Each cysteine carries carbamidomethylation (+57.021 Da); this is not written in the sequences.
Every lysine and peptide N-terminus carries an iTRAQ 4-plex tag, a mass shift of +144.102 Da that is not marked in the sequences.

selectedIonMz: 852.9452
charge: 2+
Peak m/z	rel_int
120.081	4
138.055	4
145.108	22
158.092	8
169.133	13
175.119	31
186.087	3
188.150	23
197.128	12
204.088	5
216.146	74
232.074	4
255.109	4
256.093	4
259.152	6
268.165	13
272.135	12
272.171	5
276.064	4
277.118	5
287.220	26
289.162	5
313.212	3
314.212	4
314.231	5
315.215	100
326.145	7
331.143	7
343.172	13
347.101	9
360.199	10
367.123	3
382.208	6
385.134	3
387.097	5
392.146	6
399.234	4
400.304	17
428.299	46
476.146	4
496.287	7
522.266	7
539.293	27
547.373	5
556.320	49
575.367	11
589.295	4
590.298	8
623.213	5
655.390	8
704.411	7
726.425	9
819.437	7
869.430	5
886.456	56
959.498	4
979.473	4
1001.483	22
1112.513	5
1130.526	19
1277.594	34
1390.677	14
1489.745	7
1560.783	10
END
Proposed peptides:
1. AVIFEDCAVPVANR [confident, 99%]
Chemical formula: C72[13C]3H121N20[15N]O22S; Monoisotopic mass: 1703.8787 Da; Precursor mass error: -1.7 ppm; Matched intensity: 88%; Cleavages seen: 12 of 13; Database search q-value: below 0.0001; Organism: Mus musculus; Precursor neutral mass: 1703.876 Da; Order not fixed by the main ion series: P10-V11
Marked peaks:
175.12,y1
289.16,y2
360.20,y3
556.32,y5
655.39,y6
726.43,y7
886.46,y8
1001.48,y9
1130.53,y10
1277.59,y11
1390.68,y12
1489.75,y13
216.15,b1
315.22,b2
428.30,b3
575.37,b4
704.41,b5
819.44,b6
979.47,b7
158.09,y1-17
272.14,y2-17
343.17,y3-17
539.29,y5-17
869.43,y8-17
1112.51,y10-18
188.15,a1
287.22,a2
400.30,a3
547.37,a4
169.13,internal-VP-28
186.09,internal-AN
197.13,internal-VP
232.07,internal-CA
268.17,internal-AVP
276.06,internal-DC
277.12,internal-FE
331.14,internal-CAV
347.10,internal-DCA
382.21,internal-PVAN
392.15,internal-FED
476.15,internal-EDCA
120.08,F immonium
145.11,intact tag

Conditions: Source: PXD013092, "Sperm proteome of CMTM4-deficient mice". Sample: Mus musculus. Cmtm4 knockout mice made by CRISPR-Cas9 show male infertility. Sperm proteins from pooled knockout and wild-type mice were compared by iTRAQ-labelled quantitative proteomics. The sample: material: sperm; itraq mix: Cmtm4 knockout and wild type. Protease for the digest: trypsin. The spectra were recorded on Q Exactive.